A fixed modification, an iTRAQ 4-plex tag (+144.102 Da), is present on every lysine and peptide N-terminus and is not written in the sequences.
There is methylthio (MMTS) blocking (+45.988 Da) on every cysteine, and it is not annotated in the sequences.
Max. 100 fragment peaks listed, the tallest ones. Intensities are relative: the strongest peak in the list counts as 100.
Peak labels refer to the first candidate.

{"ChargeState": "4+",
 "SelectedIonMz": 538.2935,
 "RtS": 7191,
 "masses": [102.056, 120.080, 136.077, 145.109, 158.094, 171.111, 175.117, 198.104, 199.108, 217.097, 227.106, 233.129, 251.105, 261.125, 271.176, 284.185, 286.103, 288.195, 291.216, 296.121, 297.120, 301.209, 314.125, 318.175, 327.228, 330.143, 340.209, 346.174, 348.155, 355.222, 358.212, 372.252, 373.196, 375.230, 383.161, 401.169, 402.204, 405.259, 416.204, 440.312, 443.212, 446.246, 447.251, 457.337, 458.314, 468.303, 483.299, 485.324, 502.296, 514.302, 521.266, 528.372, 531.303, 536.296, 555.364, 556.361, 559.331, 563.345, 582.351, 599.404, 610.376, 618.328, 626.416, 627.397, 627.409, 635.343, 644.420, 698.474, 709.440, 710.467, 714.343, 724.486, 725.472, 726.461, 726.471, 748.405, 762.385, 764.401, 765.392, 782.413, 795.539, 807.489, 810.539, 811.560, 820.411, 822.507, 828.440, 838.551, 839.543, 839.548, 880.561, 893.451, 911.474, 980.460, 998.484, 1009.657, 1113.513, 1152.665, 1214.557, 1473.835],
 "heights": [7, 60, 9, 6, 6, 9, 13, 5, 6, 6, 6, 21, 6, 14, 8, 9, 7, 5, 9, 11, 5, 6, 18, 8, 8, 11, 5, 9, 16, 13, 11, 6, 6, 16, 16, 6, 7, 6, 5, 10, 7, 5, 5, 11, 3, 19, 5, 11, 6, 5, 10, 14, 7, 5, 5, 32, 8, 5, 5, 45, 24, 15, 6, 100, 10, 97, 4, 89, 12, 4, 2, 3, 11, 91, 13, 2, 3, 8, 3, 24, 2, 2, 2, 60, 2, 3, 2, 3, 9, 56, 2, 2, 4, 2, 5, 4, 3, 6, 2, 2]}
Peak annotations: 175.117 = y1, 288.195 = y2, 375.230 = y3, 635.343 = y5, 318.175 = y5^2, 782.413 = y6, 998.484 = y8, 1113.513 = y9, 1214.557 = y10, 762.385 = y13^2, 301.209 = b1, 372.252 = b2, 485.324 = b3, 556.361 = b4, 627.409 = b5, 726.471 = b6, 839.548 = b7, 1152.665 = b10, 158.094 = y1-NH3, 271.176 = y2-NH3, 358.212 = y3-NH3, 521.266 = y4-NH3, 618.328 = y5-NH3, 764.401 = y6-H2O, 765.392 = y6-NH3, 893.451 = y7-H2O, 980.460 = y8-H2O, 355.222 = b2-NH3, 468.303 = b3-NH3, 610.376 = b5-NH3, 709.440 = b6-NH3, 457.337 = a3, 528.372 = a4, 599.404 = a5, 698.474 = a6, 811.560 = a7, 171.111 = AV internal, 199.108 = PT internal, 330.143 = PYS-H2O internal, 348.155 = PYS internal, 120.080 = Imm-F, 136.077 = Imm-Y, 145.109 = intact tag
Candidate: RAIAAVLPTDSEFPYSLR
Posterior probability: 99%
Precursor mass error: -9.5 ppm | Intensity explained: 60% | Bond coverage: 15 of 17 | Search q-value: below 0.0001 | From protein: Polyribonucleotide nucleotidyltransferase (pnp, B5EMD4) | Protein positions: 407-424 | Species: Acidithiobacillus ferrooxidans | Neutral mass: 2149.145 Da | Residues the ladder does not order: S11-E12, P14-Y15

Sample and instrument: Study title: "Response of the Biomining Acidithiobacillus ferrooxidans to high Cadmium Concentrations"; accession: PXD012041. The sample was prepared from Acidithiobacillus ferrooxidans ATCC 53993. The study asks how the biomining acidophile Acidithiobacillus ferrooxidans ATCC 53993 copes with high cadmium concentrations. Cells grown without cadmium, cells adapted to 100 mM CdSO4 and cells given a 60 min shock in 75 mM CdSO4 were compared by iTRAQ 4-plex quantitative proteomics. The three labelled samples were pooled into one mix, which was injected three times as technical replicates. Conditions of this sample: strain: ATCC 53993; material: cells; itraq mix: control (114), adapted to 100 mM CdSO4 (115), 60 min shock in 75 mM CdSO4 (116). Protein digestion was performed with trypsin. The instrument was TripleTOF 5600.